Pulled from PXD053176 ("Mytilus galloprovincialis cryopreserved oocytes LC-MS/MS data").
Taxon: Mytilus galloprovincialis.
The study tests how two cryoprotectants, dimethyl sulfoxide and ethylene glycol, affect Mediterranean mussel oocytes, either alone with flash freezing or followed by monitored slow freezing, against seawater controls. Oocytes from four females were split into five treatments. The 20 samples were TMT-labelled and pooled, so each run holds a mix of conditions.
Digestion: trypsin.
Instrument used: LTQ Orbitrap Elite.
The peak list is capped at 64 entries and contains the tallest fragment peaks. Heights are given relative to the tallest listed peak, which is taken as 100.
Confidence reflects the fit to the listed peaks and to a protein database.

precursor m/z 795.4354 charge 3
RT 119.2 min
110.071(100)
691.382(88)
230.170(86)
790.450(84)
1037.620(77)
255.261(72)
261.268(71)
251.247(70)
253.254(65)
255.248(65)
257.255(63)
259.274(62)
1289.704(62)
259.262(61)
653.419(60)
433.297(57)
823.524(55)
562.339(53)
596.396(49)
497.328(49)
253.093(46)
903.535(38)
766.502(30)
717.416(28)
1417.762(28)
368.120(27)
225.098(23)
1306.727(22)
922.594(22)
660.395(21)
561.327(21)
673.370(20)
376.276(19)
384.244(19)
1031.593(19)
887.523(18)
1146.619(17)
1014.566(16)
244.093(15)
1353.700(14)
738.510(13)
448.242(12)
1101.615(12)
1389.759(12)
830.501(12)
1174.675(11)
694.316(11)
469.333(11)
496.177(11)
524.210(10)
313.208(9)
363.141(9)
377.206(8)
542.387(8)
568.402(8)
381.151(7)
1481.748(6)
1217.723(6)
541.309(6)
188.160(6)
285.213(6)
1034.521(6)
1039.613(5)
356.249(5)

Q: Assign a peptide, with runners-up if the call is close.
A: [TMT6plex]-M[Oxidation]ALVGLGVDHDQLVEEGK[TMT6plex], probability 0.99

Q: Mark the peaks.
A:
ion	m/z
H immonium	110.071
y_4	691.382
cleaved tag	230.170
y_5	790.450
b_9-CH4SO	1037.620
b_11-CH4SO	1289.704
b_5-CH4SO	653.419
y_2	433.297
b_7-CH4SO	823.524
y_3	562.339
b_4-CH4SO	596.396
b_3-CH4SO	497.328
y_6	903.535
b_6-CH4SO	766.502
b_5	717.416
b_12-CH4SO	1417.762
internal DHD	368.120
b_8-CH4SO	922.594
b_4	660.395
b_3	561.327
y_4-H2O	673.370
y_1	376.276
b_2-CH4SO	384.244
y_7	1031.593
b_7	887.523
y_8	1146.619
y_7-NH3	1014.566
b_11	1353.700
b_2	448.242
b_9	1101.615
b_6	830.501
b_10-CH4SO	1174.675
internal DHDQ	496.177
b_1	377.206
internal HDQ	381.151
b_12	1481.748

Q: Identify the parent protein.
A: Ubiquinol-cytochrome c reductase core subunit 2 (MGAL_10B022994, A0A8B6BL03), residues 221 to 238 (not unique: other genes encoding it, 1).

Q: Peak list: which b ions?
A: b1, b2, b3, b4, b5, b6, b7, b9, b11 and b12.

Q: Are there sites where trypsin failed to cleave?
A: Missed sites: 0.

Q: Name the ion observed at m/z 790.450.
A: The ion y_5 gives the peak at m/z 790.450; it corresponds to the last 5 residues (VEEGK), charge 1+.